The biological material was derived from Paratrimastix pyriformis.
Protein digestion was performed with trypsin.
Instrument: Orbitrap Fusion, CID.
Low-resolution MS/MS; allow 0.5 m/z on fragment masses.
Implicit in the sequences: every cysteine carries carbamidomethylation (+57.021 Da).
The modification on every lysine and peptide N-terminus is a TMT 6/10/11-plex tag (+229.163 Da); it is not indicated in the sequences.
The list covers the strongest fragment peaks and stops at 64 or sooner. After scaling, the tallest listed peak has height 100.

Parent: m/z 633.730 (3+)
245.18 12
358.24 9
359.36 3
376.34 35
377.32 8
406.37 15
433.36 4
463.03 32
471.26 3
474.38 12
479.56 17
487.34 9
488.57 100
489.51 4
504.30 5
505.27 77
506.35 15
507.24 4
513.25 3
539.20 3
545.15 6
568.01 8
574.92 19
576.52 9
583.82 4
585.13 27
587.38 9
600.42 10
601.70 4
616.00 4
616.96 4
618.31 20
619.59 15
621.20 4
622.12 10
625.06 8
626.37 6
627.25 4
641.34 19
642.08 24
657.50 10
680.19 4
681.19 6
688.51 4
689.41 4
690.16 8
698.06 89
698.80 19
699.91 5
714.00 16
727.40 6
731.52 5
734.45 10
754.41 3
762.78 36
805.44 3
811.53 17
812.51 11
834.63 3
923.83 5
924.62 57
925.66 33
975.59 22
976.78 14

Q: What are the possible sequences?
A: AIVIANLPM(ox)LLEK
Match confidence: confident, 99%
Not ruled out: none

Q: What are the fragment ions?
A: 358.24 (y1-H2O), 359.36 (y1-H2O isotope), 376.34 (y1), 377.32 (y1 isotope), 406.37 (b6^2), 463.03 (b7^2), 487.34 (y2-H2O), 488.57 (y6^2), 505.27 (y2), 506.35 (y2 isotope), 513.25 (b3), 585.13 (b9^2), 600.42 (y3-H2O), 618.31 (y3), 626.37 (b4), 641.34 (b10^2), 698.06 (b11^2), 731.52 (y4), 734.45 (y11-H2O^2), 762.78 (b12^2), 811.53 (b6), 812.51 (b6 isotope), 924.62 (b7), 925.66 (b7 isotope), 975.59 (y6), 976.78 (y6 isotope)

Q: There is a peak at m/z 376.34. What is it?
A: Assignment for m/z 376.34: y1, i.e. the last residue (K), charge 1+.

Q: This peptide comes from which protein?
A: Uncharacterized protein (PAPYR_10844, A0ABQ8U513), residues 111 to 123.